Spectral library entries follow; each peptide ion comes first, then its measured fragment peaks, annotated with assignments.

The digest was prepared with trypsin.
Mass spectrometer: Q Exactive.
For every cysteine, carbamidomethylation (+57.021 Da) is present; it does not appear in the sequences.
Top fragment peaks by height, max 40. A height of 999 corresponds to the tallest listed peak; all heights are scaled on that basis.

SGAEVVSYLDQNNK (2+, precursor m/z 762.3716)
634.318;999
345.142;439 b4
112.099;429
216.098;317 b3
1080.503;288
981.468;277 y8
618.286;266 y5
201.087;266 internal AE
129.102;242 y1-H2O
145.060;225 b2
866.072;220
375.197;196 y3
429.845;168
147.113;149 y1
185.128;140
327.131;126 b4-H2O
251.104;126 internal SY
352.200;113
Match confidence: 0.99

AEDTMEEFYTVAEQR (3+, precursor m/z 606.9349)
136.076;999 imm Y
129.103;484
235.119;339
120.081;306 imm F
503.258;296 y4
403.157;224
110.072;221
157.061;209
703.372;207 y6
115.051;206
1712.836;196
147.113;191
249.160;164
320.124;162
602.322;155 y5
130.087;146
173.093;139 a2
433.208;131
1067.532;125
1946.933;125
166.061;121
185.056;118
938.493;111
694.375;107
102.055;105 imm E
579.350;100
303.208;95
866.435;90 y7
261.089;87
175.119;84 y1
657.360;84
432.220;83 y3
207.124;78
303.178;72 y2
104.053;71 imm M
233.094;71
284.196;64
250.118;63
807.454;60
346.177;58
Match confidence: 0.99

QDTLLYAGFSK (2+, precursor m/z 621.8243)
136.076;999 imm Y
673.363;716
159.113;707
826.518;692
770.418;460
630.395;440
175.120;312
120.081;311 imm F
129.103;265 y1-H2O
201.124;264
1055.583;200
187.108;196
173.129;167
169.134;158
729.460;153
147.113;130 y1
576.308;124
234.146;113 y2
130.087;110 y1-NH3
456.293;103
672.336;102 y6
475.263;100
171.149;96
302.135;91
171.113;90
110.072;87
431.261;83
386.212;81
438.236;80 y4
315.178;79
227.176;76
199.181;76
212.104;73
199.108;72
187.145;72
230.077;71
785.415;70 y7
185.056;66
327.130;66 b3-H2O
104.054;65
Match confidence: 0.99

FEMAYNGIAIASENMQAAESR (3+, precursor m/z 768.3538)
120.081;999 imm F
1122.484;740 y10
129.102;733
277.119;712 b2
1193.520;652 y11
262.151;603 y2
533.269;539 y5
906.409;509 y8
661.329;502 y6
249.124;484 a2
136.076;376 imm Y
256.167;271 internal AIA
276.171;252
792.363;250 y7
375.238;241
462.229;227 y4
104.054;225 imm M
175.119;217 y1
102.055;205 imm E
169.133;196
197.129;180
157.133;165 internal IA-CO
391.193;164 y3
1378.625;152
185.129;150 internal IA
813.322;149 b7
1035.448;120 y9
101.071;118 imm Q
110.072;109
217.083;83 internal SE
1377.641;77 y13
147.113;76
408.157;76 b3
285.155;73 internal NGI
1105.459;73 y10-NH3
644.299;73 y6-NH3
1050.487;72
244.093;71 internal EN
1175.505;71 y11-H2O
406.174;70 internal AYNG
Match confidence: 0.99

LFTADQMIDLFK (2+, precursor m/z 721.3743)
120.081;999 imm F
233.165;532 a2
261.160;242 b2
147.113;165 y1
522.293;156 y4
244.093;150 internal DQ
145.097;150 internal TA-CO
294.182;137 y2
1181.571;130 y10
130.087;128 y1-NH3
407.266;127 y3
173.092;124 internal TA
129.102;105 y1-H2O
344.195;67 b3-H2O
766.412;63 y6
315.129;62 internal ADQ
101.071;58 imm Q
1080.525;52 y9
1425.329;50
880.415;46
249.123;46 internal FT
221.130;44 internal FT-CO
635.373;43 y5
360.161;43 internal MID
229.118;42 internal ID
915.993;39
176.107;38
615.266;33
305.146;32
506.670;31
362.206;31 b3
375.134;28 internal DQM
231.112;27 internal FT-H2O
Match confidence: 0.99